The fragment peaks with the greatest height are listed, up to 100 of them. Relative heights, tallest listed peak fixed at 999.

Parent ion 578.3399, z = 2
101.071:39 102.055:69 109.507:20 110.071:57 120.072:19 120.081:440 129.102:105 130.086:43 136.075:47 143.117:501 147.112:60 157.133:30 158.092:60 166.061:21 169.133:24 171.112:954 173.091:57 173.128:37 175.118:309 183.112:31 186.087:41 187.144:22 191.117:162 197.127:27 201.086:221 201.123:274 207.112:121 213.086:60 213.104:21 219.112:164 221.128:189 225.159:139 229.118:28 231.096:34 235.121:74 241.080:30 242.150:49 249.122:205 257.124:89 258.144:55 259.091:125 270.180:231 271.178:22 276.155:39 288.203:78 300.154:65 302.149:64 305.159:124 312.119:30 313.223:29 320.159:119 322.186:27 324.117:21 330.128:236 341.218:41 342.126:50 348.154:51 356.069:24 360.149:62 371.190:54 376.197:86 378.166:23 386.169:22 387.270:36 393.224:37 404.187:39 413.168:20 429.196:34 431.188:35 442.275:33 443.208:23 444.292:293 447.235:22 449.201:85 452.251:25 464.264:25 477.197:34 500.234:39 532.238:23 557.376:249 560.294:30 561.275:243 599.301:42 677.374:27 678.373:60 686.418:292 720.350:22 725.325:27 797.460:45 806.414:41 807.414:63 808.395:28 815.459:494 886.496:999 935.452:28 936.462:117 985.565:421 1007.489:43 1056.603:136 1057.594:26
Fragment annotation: 175.118 = y(1) | 288.203 = y(2) | 387.270 = y(3) | 444.292 = y(4) | 557.376 = y(5) | 686.418 = y(6) | 815.459 = y(7) | 886.496 = y(8) | 985.565 = y(9) | 1056.603 = y(10) | 171.112 = b(2) | 270.180 = b(3) | 341.218 = b(4) | 599.301 = b(6) | 158.092 = y(1)-NH3 | 271.178 = y(2)-NH3 | 452.251 = b(5)-H2O | 143.117 = a(2) | 313.223 = a(4) | 173.091 = AE-CO internal | 201.086 = AE internal | 231.096 = EE-CO internal | 241.080 = EE-H2O internal | 242.150 = AVA internal | 259.091 = EE internal | 300.154 = VAE internal | 312.119 = AEE-H2O internal | 330.128 = AEE internal | 371.190 = AVAE internal | 429.196 = VAEE internal | 102.055 = imm. E
Suggested sequence: VAVAEELGVLR, 99%
Mods: none | Formula: C51H90N14O16 | Calculated mass: 1154.6659 Da | Bond coverage: 10 of 10 | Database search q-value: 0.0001 | Order not fixed by the main ion series: none

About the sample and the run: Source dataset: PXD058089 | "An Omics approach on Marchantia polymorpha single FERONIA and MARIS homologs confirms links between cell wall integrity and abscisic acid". Source organism: Marchantia polymorpha. Conditions of this sample: run type: fraction series; material: thallus with rhizoids; pooled conditions: Tak-1, Tak-2, Mpfer-1, Mpmri-1; extract: strong cation exchange fractionation; fraction: SCX fraction 7. The proteins underwent trypsin digestion. These are HCD spectra acquired on Q Exactive Plus.